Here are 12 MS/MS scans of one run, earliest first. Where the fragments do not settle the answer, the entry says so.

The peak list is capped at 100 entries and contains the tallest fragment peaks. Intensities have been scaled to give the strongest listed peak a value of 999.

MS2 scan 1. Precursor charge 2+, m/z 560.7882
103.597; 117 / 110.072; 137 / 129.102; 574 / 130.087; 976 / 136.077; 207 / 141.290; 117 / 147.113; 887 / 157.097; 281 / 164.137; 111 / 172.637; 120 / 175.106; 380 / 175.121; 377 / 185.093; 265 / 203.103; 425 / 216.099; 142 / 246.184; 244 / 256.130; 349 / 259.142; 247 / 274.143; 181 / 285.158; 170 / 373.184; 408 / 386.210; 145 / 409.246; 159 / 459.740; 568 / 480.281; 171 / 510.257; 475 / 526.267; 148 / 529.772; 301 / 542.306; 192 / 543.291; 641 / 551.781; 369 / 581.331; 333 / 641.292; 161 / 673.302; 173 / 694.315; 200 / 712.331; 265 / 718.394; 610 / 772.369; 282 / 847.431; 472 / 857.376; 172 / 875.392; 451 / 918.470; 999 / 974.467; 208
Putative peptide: unknown

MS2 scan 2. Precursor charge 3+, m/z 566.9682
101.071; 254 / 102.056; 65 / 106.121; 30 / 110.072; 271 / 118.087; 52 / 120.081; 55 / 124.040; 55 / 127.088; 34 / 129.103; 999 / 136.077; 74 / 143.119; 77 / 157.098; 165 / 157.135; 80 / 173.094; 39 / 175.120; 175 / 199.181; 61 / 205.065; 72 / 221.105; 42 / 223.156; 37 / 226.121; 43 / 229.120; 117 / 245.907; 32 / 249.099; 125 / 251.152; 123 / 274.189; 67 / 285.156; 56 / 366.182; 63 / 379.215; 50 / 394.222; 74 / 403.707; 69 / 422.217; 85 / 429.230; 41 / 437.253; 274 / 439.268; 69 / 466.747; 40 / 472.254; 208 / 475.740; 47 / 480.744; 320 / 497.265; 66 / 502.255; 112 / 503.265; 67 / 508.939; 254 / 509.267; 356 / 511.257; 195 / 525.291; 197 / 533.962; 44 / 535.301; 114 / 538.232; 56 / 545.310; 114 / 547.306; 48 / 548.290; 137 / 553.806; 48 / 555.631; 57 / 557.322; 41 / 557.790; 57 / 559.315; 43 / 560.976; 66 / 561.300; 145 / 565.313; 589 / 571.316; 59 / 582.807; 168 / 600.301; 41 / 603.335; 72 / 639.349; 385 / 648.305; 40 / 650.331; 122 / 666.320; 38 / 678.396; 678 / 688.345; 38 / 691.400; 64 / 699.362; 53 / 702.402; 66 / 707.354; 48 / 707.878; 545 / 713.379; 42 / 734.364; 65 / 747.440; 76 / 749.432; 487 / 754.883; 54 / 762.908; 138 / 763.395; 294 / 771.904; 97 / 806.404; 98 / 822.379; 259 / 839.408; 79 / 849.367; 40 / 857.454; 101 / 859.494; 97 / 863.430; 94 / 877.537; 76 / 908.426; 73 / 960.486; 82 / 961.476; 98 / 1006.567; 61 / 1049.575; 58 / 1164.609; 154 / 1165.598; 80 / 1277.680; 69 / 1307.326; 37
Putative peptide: GVQHLDGDKALQYVR (75%)
Peak labels:
m/z 101.071: immonium Q
m/z 110.072: immonium H
m/z 129.103: a2
m/z 136.077: immonium Y
m/z 157.098: b2
m/z 175.120: y1
m/z 223.156: internal-HL-CO
m/z 229.120: internal-LD
m/z 251.152: internal-HL
m/z 274.189: y2
m/z 285.156: b3
m/z 366.182: internal-HLD
m/z 394.222: a4
m/z 422.217: b4
m/z 437.253: y3
m/z 439.268: y7²⁺
m/z 472.254: y12³⁺
m/z 475.740: b9²⁺
m/z 502.255: b10-H2O²⁺
m/z 511.257: b10²⁺
m/z 525.291: y9²⁺
m/z 535.301: b5
m/z 548.290: y4-NH3
m/z 560.976: precursor-H2O³⁺
m/z 561.300: precursor-NH3³⁺
m/z 565.313: y4
m/z 582.807: y10²⁺
m/z 639.349: y11²⁺
m/z 650.331: b6
m/z 678.396: y5
m/z 699.362: y12-NH3²⁺
m/z 707.354: b7
m/z 707.878: y12²⁺
m/z 749.432: y6
m/z 762.908: b14²⁺
m/z 763.395: y13-NH3²⁺
m/z 771.904: y13²⁺
m/z 822.379: b8
m/z 877.537: y7
m/z 1049.575: y9
m/z 1164.609: y10
m/z 1277.680: y11

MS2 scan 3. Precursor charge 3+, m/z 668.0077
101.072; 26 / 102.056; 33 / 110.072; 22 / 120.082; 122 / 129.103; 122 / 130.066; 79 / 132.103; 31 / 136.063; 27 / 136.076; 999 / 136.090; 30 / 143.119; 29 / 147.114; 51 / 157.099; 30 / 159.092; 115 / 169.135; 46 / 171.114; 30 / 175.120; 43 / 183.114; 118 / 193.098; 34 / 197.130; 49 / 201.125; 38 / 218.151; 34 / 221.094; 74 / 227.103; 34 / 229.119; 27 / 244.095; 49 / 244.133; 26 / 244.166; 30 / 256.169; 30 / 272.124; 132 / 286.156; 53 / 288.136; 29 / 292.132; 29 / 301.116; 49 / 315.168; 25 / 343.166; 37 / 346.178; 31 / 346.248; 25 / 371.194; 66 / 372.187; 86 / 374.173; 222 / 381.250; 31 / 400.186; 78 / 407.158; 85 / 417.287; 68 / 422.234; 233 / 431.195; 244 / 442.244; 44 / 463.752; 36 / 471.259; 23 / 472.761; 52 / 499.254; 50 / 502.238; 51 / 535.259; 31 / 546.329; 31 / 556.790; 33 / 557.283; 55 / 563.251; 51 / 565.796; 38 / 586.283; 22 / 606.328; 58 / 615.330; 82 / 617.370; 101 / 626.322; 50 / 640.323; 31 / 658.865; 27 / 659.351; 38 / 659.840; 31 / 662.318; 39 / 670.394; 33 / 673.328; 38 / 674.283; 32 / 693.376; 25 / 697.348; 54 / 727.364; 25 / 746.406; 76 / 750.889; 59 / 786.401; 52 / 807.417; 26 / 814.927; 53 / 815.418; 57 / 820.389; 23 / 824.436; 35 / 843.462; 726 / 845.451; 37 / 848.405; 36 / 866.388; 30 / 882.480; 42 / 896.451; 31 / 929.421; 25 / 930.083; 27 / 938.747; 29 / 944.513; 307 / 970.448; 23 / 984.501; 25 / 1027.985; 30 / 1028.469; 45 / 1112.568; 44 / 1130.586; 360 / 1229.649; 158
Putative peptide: [Glu->pyro-Glu]-EVYGADGVVWTPEAEAKAK (75%)
Peak labels:
m/z 102.056: immonium E
m/z 129.103: y1-H2O
m/z 136.076: immonium Y
m/z 147.114: y1
m/z 157.099: internal-GV
m/z 159.092: immonium W
m/z 183.114: a2
m/z 193.098: b2-H2O
m/z 201.125: y2-NH3
m/z 218.151: y2
m/z 221.094: internal-YG
m/z 227.103: internal-PE
m/z 244.095: internal-GAD
m/z 256.169: internal-GVV
m/z 272.124: internal-DGV
m/z 286.156: internal-VW
m/z 288.136: internal-WT
m/z 292.132: internal-YGA
m/z 301.116: internal-GADG
m/z 343.166: internal-ADGV
m/z 346.178: a3
m/z 346.248: y3
m/z 371.194: internal-DGVV
m/z 374.173: b3
m/z 407.158: internal-YGAD
m/z 417.287: y4
m/z 422.234: y8²⁺
m/z 431.195: b4
m/z 442.244: internal-GVVW
m/z 463.752: y9-H2O²⁺
m/z 472.761: y9²⁺
m/z 502.238: b5
m/z 546.329: y5
m/z 556.790: y10-H2O²⁺
m/z 557.283: y10-NH3²⁺
m/z 565.796: y10²⁺
m/z 606.328: y11-H2O²⁺
m/z 615.330: y11²⁺
m/z 617.370: y6
m/z 626.322: internal-PEAEAK
m/z 662.318: precursor-NH3³⁺
m/z 674.283: b7
m/z 693.376: y13²⁺
m/z 746.406: y7
m/z 750.889: y14²⁺
m/z 786.401: y15²⁺
m/z 814.927: y16²⁺
m/z 843.462: y8
m/z 896.451: y17²⁺
m/z 944.513: y9
m/z 1112.568: y10-H2O
m/z 1130.586: y10
m/z 1229.649: y11

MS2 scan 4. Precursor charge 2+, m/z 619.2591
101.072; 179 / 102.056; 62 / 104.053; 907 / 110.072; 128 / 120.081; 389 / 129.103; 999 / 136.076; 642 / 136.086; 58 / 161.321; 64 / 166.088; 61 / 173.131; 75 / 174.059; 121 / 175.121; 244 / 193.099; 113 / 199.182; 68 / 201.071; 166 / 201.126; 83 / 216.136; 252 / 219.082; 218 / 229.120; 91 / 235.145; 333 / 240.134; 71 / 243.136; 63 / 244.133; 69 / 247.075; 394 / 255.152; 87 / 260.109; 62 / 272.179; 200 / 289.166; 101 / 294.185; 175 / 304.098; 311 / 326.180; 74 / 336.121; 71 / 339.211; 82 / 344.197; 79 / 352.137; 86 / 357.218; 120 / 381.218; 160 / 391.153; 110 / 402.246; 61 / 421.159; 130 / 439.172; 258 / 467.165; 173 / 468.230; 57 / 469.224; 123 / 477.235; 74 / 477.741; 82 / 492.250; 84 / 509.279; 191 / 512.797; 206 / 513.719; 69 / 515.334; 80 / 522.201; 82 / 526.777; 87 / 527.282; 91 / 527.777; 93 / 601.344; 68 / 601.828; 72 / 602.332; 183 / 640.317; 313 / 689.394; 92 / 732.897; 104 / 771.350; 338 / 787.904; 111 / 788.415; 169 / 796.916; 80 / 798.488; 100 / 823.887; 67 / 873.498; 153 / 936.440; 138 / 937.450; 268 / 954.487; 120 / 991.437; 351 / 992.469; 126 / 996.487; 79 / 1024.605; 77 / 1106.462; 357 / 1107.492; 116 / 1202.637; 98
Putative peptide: MDGYMMQSKF (99%)
Chemical formula: C53H80N12O16S3; Calculated mass: 1236.4977 Da; Order not shown by the fragments: none
Peak labels:
m/z 101.072: immonium Q
m/z 104.053: immonium M
m/z 120.081: immonium F
m/z 136.076: immonium Y
m/z 166.088: y1
m/z 219.082: a2
m/z 247.075: b2
m/z 294.185: y2
m/z 304.098: b3
m/z 336.121: internal-DGY
m/z 344.197: internal-QSK
m/z 352.137: internal-GYM
m/z 381.218: y3
m/z 391.153: internal-MMQ
m/z 467.165: b4
m/z 492.250: y4-NH3
m/z 509.279: y4
m/z 640.317: y5
m/z 771.350: y6
m/z 991.437: y8
m/z 1106.462: y9

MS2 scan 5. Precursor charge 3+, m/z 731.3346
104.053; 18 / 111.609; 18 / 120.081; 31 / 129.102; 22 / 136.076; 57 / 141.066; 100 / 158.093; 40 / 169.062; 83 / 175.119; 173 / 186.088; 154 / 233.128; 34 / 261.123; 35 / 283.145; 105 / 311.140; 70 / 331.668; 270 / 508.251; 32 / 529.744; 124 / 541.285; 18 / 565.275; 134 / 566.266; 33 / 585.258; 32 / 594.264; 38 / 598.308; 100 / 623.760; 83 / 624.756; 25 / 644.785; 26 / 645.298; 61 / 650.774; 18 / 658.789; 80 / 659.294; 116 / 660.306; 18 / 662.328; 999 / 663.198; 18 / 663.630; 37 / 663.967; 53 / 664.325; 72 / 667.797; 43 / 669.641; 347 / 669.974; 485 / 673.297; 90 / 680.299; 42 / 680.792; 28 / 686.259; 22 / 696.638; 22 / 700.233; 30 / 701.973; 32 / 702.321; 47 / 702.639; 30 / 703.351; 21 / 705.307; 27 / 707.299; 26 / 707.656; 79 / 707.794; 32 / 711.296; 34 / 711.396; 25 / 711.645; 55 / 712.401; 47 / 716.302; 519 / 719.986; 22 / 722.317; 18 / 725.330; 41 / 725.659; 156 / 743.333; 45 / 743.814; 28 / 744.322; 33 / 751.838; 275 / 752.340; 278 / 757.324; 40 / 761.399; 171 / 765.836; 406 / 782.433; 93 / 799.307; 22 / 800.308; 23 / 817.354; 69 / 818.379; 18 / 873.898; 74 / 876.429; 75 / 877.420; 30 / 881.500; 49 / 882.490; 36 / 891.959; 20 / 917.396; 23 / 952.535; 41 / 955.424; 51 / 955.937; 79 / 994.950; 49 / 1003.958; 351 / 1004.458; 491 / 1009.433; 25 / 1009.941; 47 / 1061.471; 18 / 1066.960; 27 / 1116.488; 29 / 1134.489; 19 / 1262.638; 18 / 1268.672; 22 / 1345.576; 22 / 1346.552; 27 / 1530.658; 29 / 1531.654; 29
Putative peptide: no peptide assigned

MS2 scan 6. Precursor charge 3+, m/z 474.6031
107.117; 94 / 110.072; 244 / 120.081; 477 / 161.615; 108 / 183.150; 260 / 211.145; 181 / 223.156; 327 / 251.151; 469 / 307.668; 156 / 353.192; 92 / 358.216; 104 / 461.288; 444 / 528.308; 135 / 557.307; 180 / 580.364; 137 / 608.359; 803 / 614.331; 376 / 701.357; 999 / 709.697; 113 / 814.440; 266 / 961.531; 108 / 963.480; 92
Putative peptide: HLPLFLSGLT[Dehydrated]EGR (55%) / HLPLFLSGLTE[Dehydrated]GR (30%)
Same sequence; the site is what is uncertain.
Peak labels under the best match:
m/z 110.072: immonium H
m/z 120.081: immonium F
m/z 183.150: internal-LP-CO
m/z 211.145: internal-LP
m/z 223.156: a2
m/z 251.151: b2
m/z 307.668: y6²⁺
m/z 358.216: internal-PLF
m/z 461.288: b4
m/z 557.307: y5
m/z 580.364: a5
m/z 608.359: b5
m/z 614.331: y6
m/z 701.357: y7
m/z 814.440: y8

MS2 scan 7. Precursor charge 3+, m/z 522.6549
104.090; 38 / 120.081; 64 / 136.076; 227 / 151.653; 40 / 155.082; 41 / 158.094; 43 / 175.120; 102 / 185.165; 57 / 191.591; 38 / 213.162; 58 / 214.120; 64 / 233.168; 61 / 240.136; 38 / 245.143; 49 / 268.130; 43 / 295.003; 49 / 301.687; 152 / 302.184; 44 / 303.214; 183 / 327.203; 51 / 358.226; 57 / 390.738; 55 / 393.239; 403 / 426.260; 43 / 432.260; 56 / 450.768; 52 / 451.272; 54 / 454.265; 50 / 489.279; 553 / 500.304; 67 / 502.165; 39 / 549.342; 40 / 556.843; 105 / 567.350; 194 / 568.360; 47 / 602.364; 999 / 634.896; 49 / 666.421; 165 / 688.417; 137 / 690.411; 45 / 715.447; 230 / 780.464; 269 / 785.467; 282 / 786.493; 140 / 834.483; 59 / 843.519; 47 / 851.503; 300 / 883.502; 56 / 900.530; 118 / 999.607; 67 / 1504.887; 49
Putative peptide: TLT[Dehydrated]GVLVNAIIGEKR (45%) / T[Dehydrated]LTGVLVNAIIGEKR (45%)
Same sequence; the site is what is uncertain.
Peak labels under the best match:
m/z 158.094: y1-NH3
m/z 175.120: y1
m/z 185.165: internal-VL-CO
m/z 213.162: internal-VL
m/z 214.120: internal-VN
m/z 240.136: internal-T[Dehydrated]GV
m/z 245.143: y4²⁺
m/z 301.687: y5²⁺
m/z 303.214: y2
m/z 327.203: internal-LVN
m/z 358.226: y6²⁺
m/z 432.260: y3
m/z 450.768: y8²⁺
m/z 451.272: y13³⁺
m/z 454.265: b5
m/z 489.279: y4
m/z 500.304: y9²⁺
m/z 549.342: b6-H2O
m/z 556.843: y10²⁺
m/z 567.350: b6
m/z 602.364: y5
m/z 634.896: y12²⁺
m/z 666.421: b7
m/z 715.447: y6
m/z 780.464: b8
m/z 786.493: y7
m/z 834.483: b9-NH3
m/z 851.503: b9
m/z 883.502: y8-NH3
m/z 900.530: y8
m/z 999.607: y9

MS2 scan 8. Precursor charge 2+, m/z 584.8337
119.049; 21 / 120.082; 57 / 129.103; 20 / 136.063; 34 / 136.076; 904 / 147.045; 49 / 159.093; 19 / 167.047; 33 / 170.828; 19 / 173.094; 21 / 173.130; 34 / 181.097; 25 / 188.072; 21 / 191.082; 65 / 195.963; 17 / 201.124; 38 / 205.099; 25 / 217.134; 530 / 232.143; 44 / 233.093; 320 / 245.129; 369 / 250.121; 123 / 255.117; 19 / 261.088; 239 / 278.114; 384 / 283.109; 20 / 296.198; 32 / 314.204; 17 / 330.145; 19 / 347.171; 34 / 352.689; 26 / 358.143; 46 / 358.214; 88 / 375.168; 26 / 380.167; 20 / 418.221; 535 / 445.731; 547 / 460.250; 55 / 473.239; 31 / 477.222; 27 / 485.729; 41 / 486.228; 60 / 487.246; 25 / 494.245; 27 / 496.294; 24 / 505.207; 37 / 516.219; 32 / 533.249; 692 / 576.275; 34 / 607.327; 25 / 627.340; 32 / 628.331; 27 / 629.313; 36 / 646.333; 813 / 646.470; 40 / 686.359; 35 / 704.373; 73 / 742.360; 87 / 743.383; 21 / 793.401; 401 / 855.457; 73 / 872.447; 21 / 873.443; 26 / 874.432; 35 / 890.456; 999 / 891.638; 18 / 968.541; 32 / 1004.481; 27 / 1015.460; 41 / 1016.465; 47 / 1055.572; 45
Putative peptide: ISLLDMIAHR (55%)
Peak labels:
m/z 173.130: a2
m/z 201.124: b2
m/z 296.198: b3-H2O
m/z 314.204: b3
m/z 496.294: y4
m/z 627.340: y5
m/z 742.360: y6
m/z 855.457: y7
m/z 968.541: y8
m/z 1055.572: y9

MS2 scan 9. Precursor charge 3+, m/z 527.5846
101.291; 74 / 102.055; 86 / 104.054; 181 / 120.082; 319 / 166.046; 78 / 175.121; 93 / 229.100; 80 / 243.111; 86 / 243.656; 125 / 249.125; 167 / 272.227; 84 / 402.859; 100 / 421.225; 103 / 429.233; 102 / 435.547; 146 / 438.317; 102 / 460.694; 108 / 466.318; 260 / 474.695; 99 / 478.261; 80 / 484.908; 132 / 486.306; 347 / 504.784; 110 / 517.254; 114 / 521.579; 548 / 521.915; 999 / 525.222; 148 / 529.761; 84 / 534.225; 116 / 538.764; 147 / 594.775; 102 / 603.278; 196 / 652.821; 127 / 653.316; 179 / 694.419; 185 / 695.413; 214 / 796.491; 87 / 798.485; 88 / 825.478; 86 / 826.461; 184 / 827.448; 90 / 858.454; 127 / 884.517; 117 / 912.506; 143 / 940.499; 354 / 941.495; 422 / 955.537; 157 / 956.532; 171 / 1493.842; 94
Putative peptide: EFVEEYIFPTLR + a calcium ion in place of two protons (+37.947 Da) (site open) (35%)
Peak labels:
m/z 102.055: a1
m/z 120.082: immonium F
m/z 175.121: y1
m/z 243.656: y4²⁺
m/z 249.125: a2
m/z 435.547: y10³⁺
m/z 486.306: y4
m/z 521.579: precursor-H2O³⁺
m/z 521.915: precursor-NH3³⁺
m/z 529.761: y8-H2O²⁺
m/z 538.764: y8²⁺
m/z 594.775: y9-NH3²⁺
m/z 603.278: y9²⁺
m/z 652.821: y10²⁺

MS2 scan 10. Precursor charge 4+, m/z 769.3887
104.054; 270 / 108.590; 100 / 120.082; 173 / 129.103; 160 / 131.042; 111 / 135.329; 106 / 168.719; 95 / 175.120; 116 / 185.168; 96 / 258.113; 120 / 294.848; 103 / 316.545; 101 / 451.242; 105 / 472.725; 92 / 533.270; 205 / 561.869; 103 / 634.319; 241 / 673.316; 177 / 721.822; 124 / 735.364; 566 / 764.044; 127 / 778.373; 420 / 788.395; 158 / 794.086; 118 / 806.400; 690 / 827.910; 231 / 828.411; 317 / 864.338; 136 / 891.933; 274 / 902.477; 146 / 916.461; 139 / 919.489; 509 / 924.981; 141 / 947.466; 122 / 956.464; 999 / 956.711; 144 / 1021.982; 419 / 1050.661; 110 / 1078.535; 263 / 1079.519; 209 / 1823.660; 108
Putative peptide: no confident match

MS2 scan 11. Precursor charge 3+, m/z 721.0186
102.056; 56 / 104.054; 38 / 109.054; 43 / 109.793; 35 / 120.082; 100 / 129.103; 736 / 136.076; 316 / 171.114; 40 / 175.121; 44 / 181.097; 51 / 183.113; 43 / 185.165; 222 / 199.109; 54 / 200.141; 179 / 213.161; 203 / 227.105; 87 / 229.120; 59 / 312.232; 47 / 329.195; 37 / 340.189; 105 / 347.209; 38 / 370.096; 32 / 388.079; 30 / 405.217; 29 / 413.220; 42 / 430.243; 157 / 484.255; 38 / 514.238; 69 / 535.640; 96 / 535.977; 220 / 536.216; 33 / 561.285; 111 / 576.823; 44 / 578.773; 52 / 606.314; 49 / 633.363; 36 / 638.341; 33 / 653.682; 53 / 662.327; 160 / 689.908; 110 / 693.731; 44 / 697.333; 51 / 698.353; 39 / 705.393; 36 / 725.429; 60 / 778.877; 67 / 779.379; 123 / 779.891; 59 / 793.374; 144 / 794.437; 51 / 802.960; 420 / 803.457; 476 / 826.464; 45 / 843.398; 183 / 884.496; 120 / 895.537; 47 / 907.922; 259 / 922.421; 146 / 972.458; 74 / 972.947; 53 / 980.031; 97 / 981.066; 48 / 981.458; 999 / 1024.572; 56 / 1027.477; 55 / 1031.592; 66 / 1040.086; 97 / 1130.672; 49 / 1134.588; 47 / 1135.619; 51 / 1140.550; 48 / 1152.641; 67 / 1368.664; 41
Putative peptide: AKFEELTADLVEMTMGPTR plus a sodium ion in place of a proton (+21.982 Da), site not determined (90%)
Peak labels:
m/z 102.056: immonium E
m/z 104.054: immonium M
m/z 120.082: immonium F
m/z 175.121: y1
m/z 183.113: b2-NH3
m/z 200.141: b2
m/z 329.195: b3-H2O
m/z 347.209: b3
m/z 405.217: internal-KFE
m/z 413.220: y4-NH3
m/z 430.243: y4
m/z 514.238: b9²⁺
m/z 561.285: y5
m/z 662.327: y6
m/z 778.877: y14²⁺
m/z 779.379: y14²⁺ iso1
m/z 793.374: y7
m/z 843.398: y15²⁺
m/z 907.922: y16²⁺
m/z 922.421: y8
m/z 972.458: y17-H2O²⁺
m/z 972.947: y17-NH3²⁺
m/z 981.458: y17²⁺
m/z 1027.477: b9
m/z 1140.550: b10
m/z 1368.664: b12

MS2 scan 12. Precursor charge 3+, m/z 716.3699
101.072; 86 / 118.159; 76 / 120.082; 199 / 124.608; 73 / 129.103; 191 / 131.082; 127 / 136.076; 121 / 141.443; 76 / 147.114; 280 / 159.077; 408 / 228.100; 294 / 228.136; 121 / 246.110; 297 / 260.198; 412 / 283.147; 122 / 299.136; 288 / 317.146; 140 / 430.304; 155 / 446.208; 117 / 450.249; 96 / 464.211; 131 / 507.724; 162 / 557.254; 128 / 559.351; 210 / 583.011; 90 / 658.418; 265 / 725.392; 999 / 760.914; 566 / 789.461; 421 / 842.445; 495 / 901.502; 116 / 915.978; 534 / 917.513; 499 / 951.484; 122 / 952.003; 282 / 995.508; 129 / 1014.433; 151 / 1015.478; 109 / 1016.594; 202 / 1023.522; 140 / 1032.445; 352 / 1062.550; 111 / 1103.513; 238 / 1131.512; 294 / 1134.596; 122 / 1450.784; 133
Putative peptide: no peptide assigned

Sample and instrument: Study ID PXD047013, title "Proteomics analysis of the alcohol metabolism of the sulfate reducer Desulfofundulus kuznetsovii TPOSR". The sample was prepared from Desulfofundulus sp. TPOSR. Conditions of this sample: strain: TPOSR (DSM 110707); genome: GCF_011393055.1; material: cells; treatment: lactate (20 mM) as electron donor; time: mid-exponential phase. Digestion: trypsin. Mass spectrometer: Orbitrap Exploris 480. Fragmentation method: HCD.